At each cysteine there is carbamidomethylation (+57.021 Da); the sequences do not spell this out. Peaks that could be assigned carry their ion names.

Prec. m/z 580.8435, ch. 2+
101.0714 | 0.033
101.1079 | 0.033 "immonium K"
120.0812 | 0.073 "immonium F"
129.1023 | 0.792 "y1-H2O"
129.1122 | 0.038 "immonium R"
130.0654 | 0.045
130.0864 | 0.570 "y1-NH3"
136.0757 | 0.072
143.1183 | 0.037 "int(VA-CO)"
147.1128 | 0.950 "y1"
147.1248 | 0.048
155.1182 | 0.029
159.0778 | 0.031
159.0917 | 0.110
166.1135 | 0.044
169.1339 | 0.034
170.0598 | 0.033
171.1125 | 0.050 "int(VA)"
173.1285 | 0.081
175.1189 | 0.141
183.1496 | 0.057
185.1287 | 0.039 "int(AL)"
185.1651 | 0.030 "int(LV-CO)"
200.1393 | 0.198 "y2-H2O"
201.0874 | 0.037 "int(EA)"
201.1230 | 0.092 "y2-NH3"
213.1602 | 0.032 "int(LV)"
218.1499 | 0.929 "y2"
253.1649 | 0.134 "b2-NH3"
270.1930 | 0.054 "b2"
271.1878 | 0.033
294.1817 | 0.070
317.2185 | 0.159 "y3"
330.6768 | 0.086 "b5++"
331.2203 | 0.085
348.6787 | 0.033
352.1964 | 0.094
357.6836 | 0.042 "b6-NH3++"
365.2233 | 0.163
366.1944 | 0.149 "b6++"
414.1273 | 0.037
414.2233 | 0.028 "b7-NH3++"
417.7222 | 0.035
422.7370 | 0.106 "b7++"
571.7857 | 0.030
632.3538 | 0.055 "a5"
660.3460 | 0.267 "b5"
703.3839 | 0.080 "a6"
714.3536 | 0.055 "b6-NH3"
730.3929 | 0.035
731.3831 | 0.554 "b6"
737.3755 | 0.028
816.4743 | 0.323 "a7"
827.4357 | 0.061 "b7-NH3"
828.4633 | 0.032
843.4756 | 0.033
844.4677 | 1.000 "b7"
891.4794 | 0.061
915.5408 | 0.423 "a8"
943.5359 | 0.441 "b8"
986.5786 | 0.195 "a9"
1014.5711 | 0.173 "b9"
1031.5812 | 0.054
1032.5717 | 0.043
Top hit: LRFNEALVAK 0.99
Chemical formula: C53H89N15O14 | Monoisotopic mass: 1159.6713 Da | Precursor error: +1.0 ppm | Share of listed intensity explained: 84% | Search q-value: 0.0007 | Precursor neutral mass: 1159.672 Da | Order taken from the database: L1-R2, F3-E5

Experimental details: Species: Salmo salar. Experimental condition: material: blood serum. Cleaved with trypsin. Which instrument and fragmentation? Q Exactive and HCD.